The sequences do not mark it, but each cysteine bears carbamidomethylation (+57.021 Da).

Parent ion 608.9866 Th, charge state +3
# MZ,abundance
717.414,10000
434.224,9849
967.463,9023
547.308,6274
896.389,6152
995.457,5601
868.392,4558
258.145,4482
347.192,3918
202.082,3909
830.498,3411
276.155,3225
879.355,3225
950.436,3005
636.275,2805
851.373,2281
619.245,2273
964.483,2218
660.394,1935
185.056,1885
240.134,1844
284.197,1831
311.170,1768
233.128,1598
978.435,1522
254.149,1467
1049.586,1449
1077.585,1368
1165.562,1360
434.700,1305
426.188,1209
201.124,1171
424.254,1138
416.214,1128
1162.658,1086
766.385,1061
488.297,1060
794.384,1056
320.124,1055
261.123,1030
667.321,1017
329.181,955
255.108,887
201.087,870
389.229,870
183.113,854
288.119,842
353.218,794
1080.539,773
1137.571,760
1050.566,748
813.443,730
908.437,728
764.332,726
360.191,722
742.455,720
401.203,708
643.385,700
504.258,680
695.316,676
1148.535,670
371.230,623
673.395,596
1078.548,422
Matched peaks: y7 at 717.41; y4 at 434.22; a8 at 967.46; y5 at 547.31; b7 at 896.39; b8 at 995.46; a7 at 868.39; y2-H2O at 258.15; y3 at 347.19; b2 at 202.08; y8 at 830.50; y2 at 276.16; b7-NH3 at 879.36; b5 at 636.28; b5-NH3 at 619.25; y6 at 660.39; b2-NH3 at 185.06; IGI internal at 284.20; PY-CO internal at 233.13; b8-NH3 at 978.44; b10 at 1165.56; IS internal at 201.12; y4-H2O at 416.21; PY internal at 261.12; y3-H2O at 329.18; AE internal at 201.09; IS-H2O internal at 183.11; SAE internal at 288.12; a10 at 1137.57; PYV internal at 360.19; ISAE internal at 401.20; PYVIGI internal at 643.39; b10-NH3 at 1148.54; GIIS internal at 371.23; y12++ at 673.40
Ranked matches:
1. SNYDRPYVIGIISAEK, 99%
Modifications: none
Elemental formula: C82H129N21O26
Theoretical neutral mass: 1823.9418 Da
Precursor mass error: -2.1 ppm
Explained intensity: 75%
Bonds covered: 11 of 15
Precursor neutral mass: 1823.938 Da

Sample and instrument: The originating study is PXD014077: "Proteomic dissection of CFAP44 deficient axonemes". This one is from Leishmania mexicana MHOM/GT/2001/U1103. Conditions of this sample: strain: MHOM/GT/2001/U1103 Cas9 T7; material: flagellar skeletons (axonemes) of promastigotes; genotype: parental (Cas9 T7); extract: detergent- and salt-insoluble flagellar skeleton fraction. For digestion, trypsin was used. The spectra come from Q Exactive, and fragmentation was by HCD.